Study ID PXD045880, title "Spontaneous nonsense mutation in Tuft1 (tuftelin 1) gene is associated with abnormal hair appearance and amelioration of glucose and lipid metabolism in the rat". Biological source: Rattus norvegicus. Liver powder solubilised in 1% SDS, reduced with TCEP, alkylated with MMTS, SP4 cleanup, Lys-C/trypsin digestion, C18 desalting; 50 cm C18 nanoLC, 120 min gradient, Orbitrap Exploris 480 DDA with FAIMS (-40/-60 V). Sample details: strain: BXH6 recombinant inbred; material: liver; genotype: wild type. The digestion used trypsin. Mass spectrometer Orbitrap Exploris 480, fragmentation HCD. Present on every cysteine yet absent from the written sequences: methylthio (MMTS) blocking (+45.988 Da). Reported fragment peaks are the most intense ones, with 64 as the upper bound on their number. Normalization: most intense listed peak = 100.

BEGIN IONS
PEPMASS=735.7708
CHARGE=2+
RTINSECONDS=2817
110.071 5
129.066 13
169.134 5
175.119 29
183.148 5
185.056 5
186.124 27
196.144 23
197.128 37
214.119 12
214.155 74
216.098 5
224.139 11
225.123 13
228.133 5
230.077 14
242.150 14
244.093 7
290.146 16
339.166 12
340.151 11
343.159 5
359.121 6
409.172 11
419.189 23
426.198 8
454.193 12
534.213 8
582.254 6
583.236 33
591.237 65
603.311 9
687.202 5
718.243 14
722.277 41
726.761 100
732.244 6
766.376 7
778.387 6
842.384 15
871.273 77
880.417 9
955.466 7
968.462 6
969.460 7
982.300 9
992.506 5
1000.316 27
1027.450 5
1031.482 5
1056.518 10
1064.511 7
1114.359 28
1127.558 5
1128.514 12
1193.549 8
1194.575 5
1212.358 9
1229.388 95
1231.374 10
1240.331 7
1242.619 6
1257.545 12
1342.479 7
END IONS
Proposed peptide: QIDNECMGDEDR
How sure: very strong
Also possible: nothing close
Mods: only the fixed ones | Elemental formula: C54H87N17O25S3 | Calculated monoisotopic mass: 1469.5221 Da | Error: +3.4 ppm | Bonds covered: 11 of 11 | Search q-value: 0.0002 | Protein: Apolipoprotein B-100 (Apob, Q7TMA5) | Protein positions: 461-472 | Species: Rattus norvegicus | Precursor neutral mass: 1469.527 Da
Peak assignments: [(175.119, "y1 +R"), (290.146, "y2 +D"), (419.189, "y3 +E"), (534.213, "y4 +D"), (591.237, "y5 +G"), (722.277, "y6 +M"), (871.273, "y7 +C"), (1000.316, "y8 +E"), (1114.359, "y9 +N"), (1229.388, "y10 +D"), (1342.479, "y11 +I"), (242.150, "b2 +QI"), (982.300, "y8-H2O"), (1212.358, "y10-NH3"), (224.139, "b2-H2O"), (225.123, "b2-NH3"), (339.166, "b3-H2O"), (340.151, "b3-NH3"), (454.193, "b4-NH3"), (582.254, "b5-H2O"), (583.236, "b5-NH3"), (214.155, "a2"), (726.761, "precursor-H2O++"), (216.098, "NE-CO internal"), (230.077, "DN internal"), (244.093, "NE internal"), (343.159, "IDN internal"), (359.121, "DNE internal")]